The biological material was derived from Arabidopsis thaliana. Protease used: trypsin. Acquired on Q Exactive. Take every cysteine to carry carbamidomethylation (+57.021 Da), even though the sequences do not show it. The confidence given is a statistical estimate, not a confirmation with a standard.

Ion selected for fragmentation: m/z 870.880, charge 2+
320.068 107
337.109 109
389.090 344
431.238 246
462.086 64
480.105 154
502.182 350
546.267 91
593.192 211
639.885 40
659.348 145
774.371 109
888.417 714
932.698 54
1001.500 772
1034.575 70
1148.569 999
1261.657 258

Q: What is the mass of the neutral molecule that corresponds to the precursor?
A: Applying (m/z − 1.00728) × 2 yields 1739.745 Da.

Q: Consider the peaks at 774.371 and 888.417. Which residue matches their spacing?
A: A difference of 114.046 is observed; it matches asparagine (N), residue mass 114.043.

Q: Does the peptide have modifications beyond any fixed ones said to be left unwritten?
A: Yes, this peptide has formylation on the N-terminus.

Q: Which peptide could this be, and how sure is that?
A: (+27.99)-MCCLFINDLDAGAGR [probable, 90%]

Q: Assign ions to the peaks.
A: 320.068 = b2, 431.238 = y5, 480.105 = b3, 546.267 = y6, 593.192 = b4, 659.348 = y7, 774.371 = y8, 888.417 = y9, 1001.500 = y10, 1148.569 = y11, 1261.657 = y12

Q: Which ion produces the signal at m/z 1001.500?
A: The ion at m/z 1001.500 is y10, corresponding to the last 10 residues (INDLDAGAGR), charge 1+.

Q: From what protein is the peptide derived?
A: Ribulose bisphosphate carboxylase/oxygenase activase, chloroplastic (RCA, P10896), residues 222 to 236 (shared; other genes: 1).

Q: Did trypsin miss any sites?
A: Zero.

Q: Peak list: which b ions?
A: b2, b3 and b4.